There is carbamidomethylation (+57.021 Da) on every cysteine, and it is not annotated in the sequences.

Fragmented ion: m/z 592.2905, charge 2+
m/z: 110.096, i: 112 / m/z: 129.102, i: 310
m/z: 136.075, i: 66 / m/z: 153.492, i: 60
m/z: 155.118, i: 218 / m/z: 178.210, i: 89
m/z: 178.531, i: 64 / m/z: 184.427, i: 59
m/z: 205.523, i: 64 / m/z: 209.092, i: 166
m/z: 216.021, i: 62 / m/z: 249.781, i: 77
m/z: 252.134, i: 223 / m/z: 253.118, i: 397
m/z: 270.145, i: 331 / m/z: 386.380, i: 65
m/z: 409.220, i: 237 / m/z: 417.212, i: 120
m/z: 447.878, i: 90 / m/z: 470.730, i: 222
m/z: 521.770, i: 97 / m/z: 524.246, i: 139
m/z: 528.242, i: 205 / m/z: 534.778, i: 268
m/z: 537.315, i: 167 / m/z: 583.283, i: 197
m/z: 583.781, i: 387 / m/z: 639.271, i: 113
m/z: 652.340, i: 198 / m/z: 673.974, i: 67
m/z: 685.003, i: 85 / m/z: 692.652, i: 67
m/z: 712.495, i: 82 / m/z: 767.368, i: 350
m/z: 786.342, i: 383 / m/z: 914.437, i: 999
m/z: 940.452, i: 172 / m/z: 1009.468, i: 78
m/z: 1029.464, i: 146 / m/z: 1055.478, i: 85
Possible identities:
1) (+26.02)-KDKFDDSFR (75%)
Observed mass: 1182.566 Da
Ion assignments:
914.437 y7
253.118 b2-NH3
583.781 precursor-NH3++
786.342 y6
270.145 b2
409.220 y3
252.134 b2-H2O
155.118 b1
583.283 precursor-H2O++
1029.464 y8
524.246 y4
639.271 y5
1009.468 b8

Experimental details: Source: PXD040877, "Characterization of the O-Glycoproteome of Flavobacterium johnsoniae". Derived from Flavobacterium johnsoniae UW101. Sample conditions: strain: UW101; extract: SDS-PAGE gel bands, trypsin digest. Enzyme used for proteolysis: trypsin. Recorded on Orbitrap Fusion Lumos.